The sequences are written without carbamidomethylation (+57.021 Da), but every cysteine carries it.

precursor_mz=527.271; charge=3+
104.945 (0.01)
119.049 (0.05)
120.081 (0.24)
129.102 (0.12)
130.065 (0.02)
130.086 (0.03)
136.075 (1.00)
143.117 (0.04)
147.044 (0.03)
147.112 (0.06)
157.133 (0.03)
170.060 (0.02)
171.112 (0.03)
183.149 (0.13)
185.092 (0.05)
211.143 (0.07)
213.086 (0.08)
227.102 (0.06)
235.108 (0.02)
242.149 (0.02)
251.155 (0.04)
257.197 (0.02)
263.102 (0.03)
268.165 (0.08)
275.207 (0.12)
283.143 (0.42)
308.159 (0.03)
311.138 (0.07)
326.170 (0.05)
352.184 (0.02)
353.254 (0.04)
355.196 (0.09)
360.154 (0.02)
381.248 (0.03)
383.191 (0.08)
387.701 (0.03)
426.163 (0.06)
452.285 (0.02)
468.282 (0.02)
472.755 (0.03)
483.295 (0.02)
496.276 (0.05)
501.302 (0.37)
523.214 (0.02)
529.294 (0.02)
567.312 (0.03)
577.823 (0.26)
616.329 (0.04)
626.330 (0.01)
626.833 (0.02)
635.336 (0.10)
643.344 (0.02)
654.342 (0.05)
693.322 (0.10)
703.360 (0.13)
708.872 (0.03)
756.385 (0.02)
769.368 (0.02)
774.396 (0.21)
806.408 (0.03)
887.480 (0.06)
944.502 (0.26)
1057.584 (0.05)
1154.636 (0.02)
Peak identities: 147.11 is y1+ +K, 275.21 is y2+ +K, 501.30 is y4+ +PE, 251.16 is y4++, 616.33 is y5+ +D, 703.36 is y6+ +S, 352.18 is y6++, 774.40 is y7+ +A, 387.70 is y7++, 887.48 is y8+ +L, 944.50 is y9+ +G, 472.76 is y9++, 1057.58 is y10+ +L, 529.29 is y10++, 1154.64 is y11+ +P, 577.82 is y11++, 635.34 is y12++ +D, 708.87 is y13++ +F, 311.14 is b2+ +YF, 426.16 is b3+ +D, 523.21 is b4+ +P, 693.32 is b6+ +LG, 806.41 is b7+ +L, 129.10 is y1-H2O+, 130.09 is y1-NH3+, 257.20 is y2-H2O+, 483.30 is y4-H2O+, 242.15 is y4-H2O++, 756.39 is y7-H2O+, 626.33 is y12-H2O++, 283.14 is a2+, 143.12 is int(LG-CO), 171.11 is int(LG), 183.15 is int(PL-CO), 185.09 is int(DP-CO), 211.14 is int(PL), 213.09 is int(DP), 227.10 is int(PE), 235.11 is int(FD-CO), 263.10 is int(FD), 268.17 is int(PLG), 326.17 is int(DPL), 355.20 is int(PEK), 360.15 is int(FDP), 381.25 is int(PLGL), 383.19 is int(DPLG), 452.29 is int(PLGLA), 120.08 is F immonium, 136.08 is Y immonium, 626.83 is y12-H2O++ isotope
Candidate: YFDPLGLASDPEKK
Probability: 99%
Close rivals: none in contention
Modifications: none
Chemical formula: C73H110N16O23
Calculated mass: 1578.7930 Da
Organism: Marchantia polymorpha
Order not fixed by the main ion series: P11-E12

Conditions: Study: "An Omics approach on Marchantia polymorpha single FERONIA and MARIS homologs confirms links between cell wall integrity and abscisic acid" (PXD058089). Species: Marchantia polymorpha. The sample: run type: fraction series; material: thallus with rhizoids; pooled conditions: Tak-1, Tak-2, Mpfer-1, Mpmri-1; extract: strong cation exchange fractionation; fraction: SCX fraction 8. The proteins had been digested by trypsin. How were the spectra acquired? On Q Exactive Plus, using HCD.